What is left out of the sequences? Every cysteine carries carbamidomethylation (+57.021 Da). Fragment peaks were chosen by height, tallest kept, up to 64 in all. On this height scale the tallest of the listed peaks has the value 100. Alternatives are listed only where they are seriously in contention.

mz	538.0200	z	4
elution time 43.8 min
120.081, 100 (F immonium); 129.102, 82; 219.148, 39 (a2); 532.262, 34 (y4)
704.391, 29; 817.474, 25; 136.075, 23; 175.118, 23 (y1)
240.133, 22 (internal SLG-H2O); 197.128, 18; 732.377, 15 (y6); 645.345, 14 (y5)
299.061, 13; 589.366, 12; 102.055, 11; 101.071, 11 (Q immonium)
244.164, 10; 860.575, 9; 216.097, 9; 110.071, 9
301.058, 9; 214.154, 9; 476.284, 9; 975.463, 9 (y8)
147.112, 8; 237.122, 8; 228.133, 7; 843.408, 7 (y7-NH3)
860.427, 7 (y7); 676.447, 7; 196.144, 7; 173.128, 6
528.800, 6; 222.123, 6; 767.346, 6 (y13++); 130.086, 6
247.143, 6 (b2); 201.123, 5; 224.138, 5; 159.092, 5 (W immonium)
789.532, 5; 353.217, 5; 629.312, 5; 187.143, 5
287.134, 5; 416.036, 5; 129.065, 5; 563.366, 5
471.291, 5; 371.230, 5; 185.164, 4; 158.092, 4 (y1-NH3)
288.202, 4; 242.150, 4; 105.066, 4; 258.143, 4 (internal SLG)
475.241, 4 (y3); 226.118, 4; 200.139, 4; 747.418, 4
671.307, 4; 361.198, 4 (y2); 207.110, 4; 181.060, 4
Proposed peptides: {"FVQLKNNSDKDQSLGNWR": 0.90}
Mods: none | Chemical formula: C93H145N29O30 | Intensity explained: 42% | Protein's organism: Homo sapiens

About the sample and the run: Biological source: Homo sapiens. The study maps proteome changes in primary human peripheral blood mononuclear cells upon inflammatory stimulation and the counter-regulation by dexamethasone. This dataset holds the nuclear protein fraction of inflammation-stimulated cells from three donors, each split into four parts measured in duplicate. The peptides come from proteins digested with trypsin. Fragmentation was carried out by HCD.